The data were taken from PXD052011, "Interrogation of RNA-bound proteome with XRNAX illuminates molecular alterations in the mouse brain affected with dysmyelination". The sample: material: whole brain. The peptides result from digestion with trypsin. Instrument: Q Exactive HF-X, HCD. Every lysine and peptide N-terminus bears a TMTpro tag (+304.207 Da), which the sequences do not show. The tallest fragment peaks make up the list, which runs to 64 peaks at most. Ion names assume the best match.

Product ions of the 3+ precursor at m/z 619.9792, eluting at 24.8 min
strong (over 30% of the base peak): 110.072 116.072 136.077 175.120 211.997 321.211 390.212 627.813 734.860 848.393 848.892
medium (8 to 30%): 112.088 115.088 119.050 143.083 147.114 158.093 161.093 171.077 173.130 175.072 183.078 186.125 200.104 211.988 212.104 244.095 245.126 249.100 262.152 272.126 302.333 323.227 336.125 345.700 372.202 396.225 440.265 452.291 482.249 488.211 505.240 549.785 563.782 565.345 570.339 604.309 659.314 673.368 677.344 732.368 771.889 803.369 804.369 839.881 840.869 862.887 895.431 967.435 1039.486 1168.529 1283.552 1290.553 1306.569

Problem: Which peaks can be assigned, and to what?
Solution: 112.088 immonium R-NH3; 136.077 immonium Y; 158.093 y1-NH3; 175.120 y1; 244.095 internal DQ; 245.126 y2-NH3; 262.152 y2; 345.700 b3(2+); 372.202 y3-H2O; 390.212 y3; 482.249 b6(2+); 488.211 y4-NH3; 505.240 y4; 563.782 b7(2+); 604.309 y5; 627.813 b8(2+); 673.368 b3-NH3; 677.344 b9(2+); 732.368 y6; 734.860 b10(2+); 895.431 y7; 1039.486 y9; 1168.529 y10; 1283.552 y11

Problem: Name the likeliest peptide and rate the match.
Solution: NRDEGSYQVDQSR [confident]

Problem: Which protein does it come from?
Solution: Neurexin-2 (Nrxn2, E9Q7X7), residues 1660 to 1672 (shared; other genes: 1).

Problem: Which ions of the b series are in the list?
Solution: b3, b6, b7, b8, b9 and b10.

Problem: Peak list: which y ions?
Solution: y1, y2, y3, y4, y5, y6, y7, y9, y10 and y11.